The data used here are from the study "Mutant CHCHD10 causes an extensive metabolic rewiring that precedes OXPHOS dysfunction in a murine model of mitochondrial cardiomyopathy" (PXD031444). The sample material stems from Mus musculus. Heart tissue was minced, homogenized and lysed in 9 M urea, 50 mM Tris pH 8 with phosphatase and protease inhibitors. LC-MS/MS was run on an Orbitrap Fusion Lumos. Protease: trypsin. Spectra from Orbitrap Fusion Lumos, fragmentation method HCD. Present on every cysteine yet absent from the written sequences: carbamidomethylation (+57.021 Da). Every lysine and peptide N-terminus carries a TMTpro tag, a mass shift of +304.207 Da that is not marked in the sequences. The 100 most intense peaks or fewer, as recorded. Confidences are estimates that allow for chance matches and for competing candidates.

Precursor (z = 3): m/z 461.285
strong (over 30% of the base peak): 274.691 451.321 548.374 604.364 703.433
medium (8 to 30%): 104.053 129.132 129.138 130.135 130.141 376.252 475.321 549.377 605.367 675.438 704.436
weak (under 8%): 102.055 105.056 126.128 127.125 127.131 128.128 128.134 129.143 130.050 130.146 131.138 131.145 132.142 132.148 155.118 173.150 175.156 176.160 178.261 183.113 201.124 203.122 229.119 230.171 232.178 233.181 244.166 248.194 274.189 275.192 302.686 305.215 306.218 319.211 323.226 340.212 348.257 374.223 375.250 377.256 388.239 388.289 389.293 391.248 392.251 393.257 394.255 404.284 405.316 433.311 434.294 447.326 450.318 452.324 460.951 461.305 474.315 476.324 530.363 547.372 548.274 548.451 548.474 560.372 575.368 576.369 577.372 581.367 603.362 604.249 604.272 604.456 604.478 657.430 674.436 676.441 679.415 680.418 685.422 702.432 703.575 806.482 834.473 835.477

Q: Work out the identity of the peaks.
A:
  102.055 imm. E
  104.053 imm. M
  105.056 imm. M+i
  126.128 reporter ion
  127.125 reporter ion
  127.131 reporter ion
  128.128 reporter ion
  128.134 reporter ion
  129.132 reporter ion
  129.138 reporter ion
  129.143 reporter ion
  130.135 reporter ion
  130.141 reporter ion
  130.146 reporter ion
  131.138 reporter ion
  131.145 reporter ion
  132.142 reporter ion
  132.148 reporter ion
  201.124 internal VE-CO
  229.119 internal VE
  274.691 y2^2
  275.192 y2^2+i
  305.215 cleaved tag
  306.218 cleaved tag+i
  340.212 y3^2
  348.257 a1
  376.252 b1
  377.256 b1+i
  433.311 y1-H2O
  434.294 y1-NH3
  447.326 a2
  451.321 y1
  452.324 y1+i
  475.321 b2
  476.324 b2+i
  530.363 y2-H2O
  548.374 y2
  549.377 y2+i
  576.369 a3
  577.372 a3+i
  604.364 b3
  605.367 b3+i
  675.438 a4
  676.441 a4+i
  679.415 y3
  680.418 y3+i
  685.422 b4-H2O
  703.433 b4
  704.436 b4+i
  806.482 a5
  834.473 b5
  835.477 b5+i

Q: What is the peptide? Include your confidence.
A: AVEVMPK
Estimated confidence: firm, 99%

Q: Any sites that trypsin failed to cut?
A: No.